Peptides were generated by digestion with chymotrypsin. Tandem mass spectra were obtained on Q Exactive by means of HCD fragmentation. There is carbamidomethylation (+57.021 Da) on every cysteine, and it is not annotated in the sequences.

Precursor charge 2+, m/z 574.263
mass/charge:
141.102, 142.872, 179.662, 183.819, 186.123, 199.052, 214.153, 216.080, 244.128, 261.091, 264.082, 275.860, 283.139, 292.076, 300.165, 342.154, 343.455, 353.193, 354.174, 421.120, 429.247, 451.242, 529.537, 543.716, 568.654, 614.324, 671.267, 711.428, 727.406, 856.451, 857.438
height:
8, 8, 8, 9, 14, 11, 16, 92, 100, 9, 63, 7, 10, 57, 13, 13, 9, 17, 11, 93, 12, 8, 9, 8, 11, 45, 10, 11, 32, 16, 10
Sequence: CMELANGKPQ [confident, 99%]
Theoretical neutral mass: 1146.5162 Da; Matched intensity: 62%; Cleavages seen: 5 of 9; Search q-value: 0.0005; From protein: ADAMTS-like protein 2 (Adamtsl2, Q7TSK7); Species: Mus musculus; Cleavage: one end was not made by the enzyme
Peaks accounted for:
244.128: y2
421.120: b3
264.082: a2
292.076: b2
614.324: y6
727.406: y7
856.451: y8
186.123: internal-GK
300.165: internal-NGK
429.247: y4
261.091: internal-ME